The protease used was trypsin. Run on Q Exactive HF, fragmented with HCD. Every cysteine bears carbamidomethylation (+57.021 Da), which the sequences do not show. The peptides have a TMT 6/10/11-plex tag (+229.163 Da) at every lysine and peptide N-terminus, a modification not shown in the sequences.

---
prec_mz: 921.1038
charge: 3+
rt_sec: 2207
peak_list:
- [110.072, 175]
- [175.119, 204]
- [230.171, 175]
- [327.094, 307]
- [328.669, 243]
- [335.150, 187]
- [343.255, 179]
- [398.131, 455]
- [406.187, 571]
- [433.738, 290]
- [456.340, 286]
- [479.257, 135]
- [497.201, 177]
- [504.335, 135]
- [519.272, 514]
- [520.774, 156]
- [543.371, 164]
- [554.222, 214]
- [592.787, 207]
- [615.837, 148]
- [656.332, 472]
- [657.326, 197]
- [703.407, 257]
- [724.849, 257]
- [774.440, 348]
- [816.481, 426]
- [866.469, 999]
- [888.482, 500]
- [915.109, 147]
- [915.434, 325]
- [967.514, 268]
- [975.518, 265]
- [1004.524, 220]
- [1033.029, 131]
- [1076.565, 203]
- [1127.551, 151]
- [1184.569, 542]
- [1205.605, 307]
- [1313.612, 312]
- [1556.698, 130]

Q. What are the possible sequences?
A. IISCANSTENEEGCTPLHLACR
P(correct): 0.99

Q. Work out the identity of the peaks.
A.
| m/z | ion |
|---|---|
| 866.469 | y7 |
| 406.187 | y3 |
| 1184.569 | y10 |
| 519.272 | y4 |
| 888.482 | b6 |
| 656.332 | y5 |
| 774.440 | b5 |
| 915.434 | prec-17^3+ |
| 1313.612 | y11 |
| 1205.605 | b9 |
| 433.738 | y7^2+ |
| 456.340 | b2 |
| 967.514 | y8 |
| 975.518 | b7 |
| 703.407 | b4 |
| 328.669 | y5^2+ |
| 592.787 | y10^2+ |
| 175.119 | y1 |
| 1076.565 | b8 |
| 335.150 | y2 |
| 343.255 | b1 |
| 110.072 | Imm-H |
| 230.171 | whole tag |
| 543.371 | b3 |
| 1127.551 | y9 |
| 1556.698 | y13 |

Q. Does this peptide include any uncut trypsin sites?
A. No missed cleavages.